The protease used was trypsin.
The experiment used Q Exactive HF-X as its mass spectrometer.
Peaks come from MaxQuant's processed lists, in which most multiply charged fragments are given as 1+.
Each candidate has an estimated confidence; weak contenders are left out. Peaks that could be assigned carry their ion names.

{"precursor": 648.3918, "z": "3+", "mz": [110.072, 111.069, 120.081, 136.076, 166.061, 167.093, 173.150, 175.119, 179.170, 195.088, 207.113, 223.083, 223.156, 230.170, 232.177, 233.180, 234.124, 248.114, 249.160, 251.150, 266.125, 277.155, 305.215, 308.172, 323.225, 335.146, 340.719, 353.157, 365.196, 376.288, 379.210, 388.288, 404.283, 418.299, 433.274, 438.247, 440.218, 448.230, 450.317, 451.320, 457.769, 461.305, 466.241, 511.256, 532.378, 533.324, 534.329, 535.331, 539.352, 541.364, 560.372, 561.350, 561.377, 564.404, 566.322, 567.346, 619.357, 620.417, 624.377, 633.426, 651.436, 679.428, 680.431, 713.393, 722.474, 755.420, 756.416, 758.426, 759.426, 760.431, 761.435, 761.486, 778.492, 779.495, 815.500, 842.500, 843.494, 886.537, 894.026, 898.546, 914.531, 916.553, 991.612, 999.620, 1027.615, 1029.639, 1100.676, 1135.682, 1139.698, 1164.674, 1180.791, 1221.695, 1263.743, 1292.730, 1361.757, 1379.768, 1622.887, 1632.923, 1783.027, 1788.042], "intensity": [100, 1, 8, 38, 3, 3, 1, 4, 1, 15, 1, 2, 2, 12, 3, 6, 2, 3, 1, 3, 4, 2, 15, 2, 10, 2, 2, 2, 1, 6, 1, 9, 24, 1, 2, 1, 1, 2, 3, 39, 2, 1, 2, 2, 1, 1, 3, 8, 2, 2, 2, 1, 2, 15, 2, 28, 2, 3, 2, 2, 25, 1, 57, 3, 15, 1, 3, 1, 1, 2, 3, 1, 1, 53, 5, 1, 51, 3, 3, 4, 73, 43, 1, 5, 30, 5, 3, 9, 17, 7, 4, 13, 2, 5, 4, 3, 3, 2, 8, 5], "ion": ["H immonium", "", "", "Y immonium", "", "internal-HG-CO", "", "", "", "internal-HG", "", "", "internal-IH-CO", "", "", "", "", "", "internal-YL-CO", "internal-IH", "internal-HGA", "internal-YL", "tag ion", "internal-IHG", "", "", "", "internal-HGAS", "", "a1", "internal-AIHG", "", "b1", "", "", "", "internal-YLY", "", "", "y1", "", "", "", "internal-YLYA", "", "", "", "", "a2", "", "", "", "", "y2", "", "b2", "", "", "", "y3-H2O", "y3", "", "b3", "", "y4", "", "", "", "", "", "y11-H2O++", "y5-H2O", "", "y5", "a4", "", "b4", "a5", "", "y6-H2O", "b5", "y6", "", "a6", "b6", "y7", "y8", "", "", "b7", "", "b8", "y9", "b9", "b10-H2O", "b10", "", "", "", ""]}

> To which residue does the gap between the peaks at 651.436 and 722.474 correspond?
The spacing of 71.038 matches alanine (A), whose residue mass is 71.037.

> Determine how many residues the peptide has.
The peptide is 12 residues long.

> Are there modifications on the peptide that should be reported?
Yes, the peptide carries a TMTpro tag on the N-terminus and a TMTpro tag on K12.

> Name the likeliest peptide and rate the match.
(+304.21)-VYLYAIHGASLK(+304.21)
Confidence: 99%
Next best: none

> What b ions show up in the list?
b1, b2, b3, b4, b5, b6, b7, b8, b9 and b10.

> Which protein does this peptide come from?
WD repeat-containing protein 1 (WDR1, A0A9F3QVT1), residues 476 to 487.

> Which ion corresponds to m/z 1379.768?
You are looking at b10 at m/z 1379.768, which corresponds to the first 10 residues (VYLYAIHGAS), charge 1+.

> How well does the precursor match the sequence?
Calculated m/z: 648.3918; error: -0.1 ppm.